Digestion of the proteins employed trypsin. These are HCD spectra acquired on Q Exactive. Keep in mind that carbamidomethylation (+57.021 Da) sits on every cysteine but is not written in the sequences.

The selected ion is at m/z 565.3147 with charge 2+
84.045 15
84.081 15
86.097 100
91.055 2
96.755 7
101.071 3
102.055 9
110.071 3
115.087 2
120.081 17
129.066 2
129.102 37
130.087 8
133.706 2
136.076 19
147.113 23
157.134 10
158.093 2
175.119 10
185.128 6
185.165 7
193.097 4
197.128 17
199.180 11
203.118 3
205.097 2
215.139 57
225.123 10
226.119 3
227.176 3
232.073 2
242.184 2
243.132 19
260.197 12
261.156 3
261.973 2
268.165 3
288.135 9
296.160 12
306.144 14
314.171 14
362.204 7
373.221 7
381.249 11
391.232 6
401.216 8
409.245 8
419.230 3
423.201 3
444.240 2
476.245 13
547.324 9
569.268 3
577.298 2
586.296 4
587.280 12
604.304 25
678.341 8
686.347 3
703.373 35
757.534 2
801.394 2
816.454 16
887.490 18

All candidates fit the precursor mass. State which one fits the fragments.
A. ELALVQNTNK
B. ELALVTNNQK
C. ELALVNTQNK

Candidate A.

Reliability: 0.99
Ion assignments: 86.097 imm. L/I; 215.139 a2; 129.102 y1-H2O; 703.373 y6; 604.304 y5; 147.113 y1; 243.132 b2; 887.490 y8; 816.454 y7; 84.045 imm. E-H2O; 84.081 imm. K-NH3; 314.171 b3; 476.245 y4; 587.280 y5-NH3; 296.160 b3-H2O; 225.123 b2-H2O; 157.134 internal LA-CO; 102.055 a1; 409.245 b4-H2O; 130.087 y1-NH3; 362.204 y3; 185.128 internal LA; 586.296 y5-H2O; 686.347 y6-NH3; 261.156 y2; 101.071 imm. Q